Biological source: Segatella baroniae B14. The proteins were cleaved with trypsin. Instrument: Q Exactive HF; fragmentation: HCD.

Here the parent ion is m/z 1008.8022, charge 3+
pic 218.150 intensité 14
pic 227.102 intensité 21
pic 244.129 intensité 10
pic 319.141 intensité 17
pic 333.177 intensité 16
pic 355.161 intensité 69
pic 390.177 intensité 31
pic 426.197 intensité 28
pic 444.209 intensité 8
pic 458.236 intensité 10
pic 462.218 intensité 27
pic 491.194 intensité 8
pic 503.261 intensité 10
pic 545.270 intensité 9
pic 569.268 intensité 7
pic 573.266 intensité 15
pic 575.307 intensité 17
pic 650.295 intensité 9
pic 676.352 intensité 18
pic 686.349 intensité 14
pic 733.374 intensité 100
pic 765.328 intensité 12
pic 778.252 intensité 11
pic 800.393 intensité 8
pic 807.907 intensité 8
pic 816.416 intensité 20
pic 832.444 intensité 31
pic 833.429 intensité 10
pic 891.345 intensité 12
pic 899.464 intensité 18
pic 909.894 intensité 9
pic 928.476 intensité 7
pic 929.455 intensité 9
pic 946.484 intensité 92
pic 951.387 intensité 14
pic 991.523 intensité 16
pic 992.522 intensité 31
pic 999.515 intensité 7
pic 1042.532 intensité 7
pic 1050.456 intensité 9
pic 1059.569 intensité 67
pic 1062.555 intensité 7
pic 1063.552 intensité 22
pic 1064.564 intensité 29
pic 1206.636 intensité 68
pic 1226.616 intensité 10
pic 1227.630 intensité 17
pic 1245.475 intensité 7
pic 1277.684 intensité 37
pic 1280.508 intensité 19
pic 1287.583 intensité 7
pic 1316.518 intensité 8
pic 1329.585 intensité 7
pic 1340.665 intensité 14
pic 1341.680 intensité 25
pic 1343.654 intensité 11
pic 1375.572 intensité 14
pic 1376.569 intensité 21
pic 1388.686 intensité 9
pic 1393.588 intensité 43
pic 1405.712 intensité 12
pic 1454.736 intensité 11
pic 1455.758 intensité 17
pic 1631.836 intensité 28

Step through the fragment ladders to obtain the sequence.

The precursor ion at m/z 1008.8022 carries charge 3+, so its neutral mass is 3023.385 Da.

y ions read from the C-terminal end; the starting point is water plus a proton (19.018):
y2 218.150: +199.132 = a gap consistent with A + K
y3 333.177: +115.027 = D
y4 462.218: +129.041 = E
y5 575.307: +113.089 = L/I
y6 676.352: +101.045 = T
y7 733.374: +57.022 = G
y8 832.444: +99.070 = V
y9 946.484: +114.040 = N
y10 1059.569: +113.085 = L/I
y11 1206.636: +147.067 = F
y12 1277.684: +71.048 = A
y(n) 1631.836: +354.152 = a gap that this step does not resolve
From the final y ion to the whole peptide (MH+): 1392.56 = a gap that this step does not resolve

b ladder from the N-terminus, baseline proton = 1.007:
b(n) 319.141: +318.134 = a gap that this step does not resolve
b(n) 390.177: +71.036 = A
b(n) 503.261: +113.084 = L/I
b(n) 650.295: +147.034 = M(+15.99)
b(n) 765.328: +115.033 = D
b(n) 951.387: +186.059 = a gap consistent with A + D, or E + G
b(n) 1050.456: +99.069 = V
b(n) 1280.508: +230.052 = tentatively D + D
b(n) 1393.588: +113.080 = L/I

These steps get as far as <gap 318.134>ALM[Oxidation]D<gap 186.059>V<gap 230.052>L<gap 354.152>AFLNVGTLED<gap 199.132>, leaving the gaps open. Each L may be isoleucine.

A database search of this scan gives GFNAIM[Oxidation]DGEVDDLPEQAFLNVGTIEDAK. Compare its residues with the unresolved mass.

318.134: GFN, 318.133 by calculation
186.059: GE, 186.064 by calculation
230.052: DD, 230.054 by calculation
354.152: PEQ, 354.154 by calculation
199.132: AK, 199.132 by calculation
The peptide's calculated mass is 3023.407 Da.

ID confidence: very likely, 90%
Ions assigned:
ion	m/z
y2	218.150
y3	333.177
y4	462.218
y5	575.307
y6	676.352
y7	733.374
y8	832.444
y9	946.484
y10	1059.569
y11	1206.636
y12	1277.684
y15	1631.836
y15^2	816.416
b3	319.141
b4	390.177
b5	503.261
b6	650.295
b7	765.328
b9	951.387
b10	1050.456
b12	1280.508
b13	1393.588
y4-H2O	444.209
y9-H2O	928.476
y9-NH3	929.455
y10-NH3	1042.532
y15-NH3^2	807.907
b13-H2O	1375.572
b13-NH3	1376.569
int. PE	227.102
int. PEQ	355.161
int. PEQA	426.197
int. PEQAF	573.266
int. PEQAFL	686.349